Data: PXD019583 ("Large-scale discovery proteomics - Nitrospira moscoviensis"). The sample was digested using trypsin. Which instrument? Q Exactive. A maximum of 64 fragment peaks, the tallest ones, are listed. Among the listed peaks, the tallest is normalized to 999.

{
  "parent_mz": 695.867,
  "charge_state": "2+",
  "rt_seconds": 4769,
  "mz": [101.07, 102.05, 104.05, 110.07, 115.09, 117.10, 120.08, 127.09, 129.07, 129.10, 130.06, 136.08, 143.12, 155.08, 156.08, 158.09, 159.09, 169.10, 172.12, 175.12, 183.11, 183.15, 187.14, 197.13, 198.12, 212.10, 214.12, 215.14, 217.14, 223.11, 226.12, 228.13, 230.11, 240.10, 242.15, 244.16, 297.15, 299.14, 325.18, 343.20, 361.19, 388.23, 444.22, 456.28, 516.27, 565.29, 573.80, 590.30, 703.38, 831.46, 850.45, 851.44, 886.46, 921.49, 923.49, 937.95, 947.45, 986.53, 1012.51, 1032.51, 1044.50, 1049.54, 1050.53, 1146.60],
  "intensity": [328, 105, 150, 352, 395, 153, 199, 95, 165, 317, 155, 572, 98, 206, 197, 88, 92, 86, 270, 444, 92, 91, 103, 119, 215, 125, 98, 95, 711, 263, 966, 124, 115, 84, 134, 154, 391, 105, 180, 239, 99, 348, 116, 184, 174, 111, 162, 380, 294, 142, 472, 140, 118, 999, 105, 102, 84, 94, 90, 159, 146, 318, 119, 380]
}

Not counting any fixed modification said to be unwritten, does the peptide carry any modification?
Nope.

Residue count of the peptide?
The peptide is 11 residues long.

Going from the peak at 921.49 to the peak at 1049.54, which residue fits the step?
Observed 128.05, residue mass 128.06, matched to glutamine (Q).

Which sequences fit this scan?
MIPQAFITQWR (secure, 99%)

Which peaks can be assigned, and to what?
immonium Q (101.07); immonium M (104.05); immonium F (120.08); y1-NH3 (158.09); immonium W (159.09); y1 (175.12); a2 (217.14); internal PQA (297.15); internal ITQ-H2O (325.18); internal ITQ (343.20); y2 (361.19); internal PQAF (444.22); y8-H2O^2+ (516.27); y9-NH3^2+ (565.29); y9^2+ (573.80); y4 (590.30); y5 (703.38); y6 (850.45); y7 (921.49); b9-H2O (1012.51); y8 (1049.54); y9 (1146.60)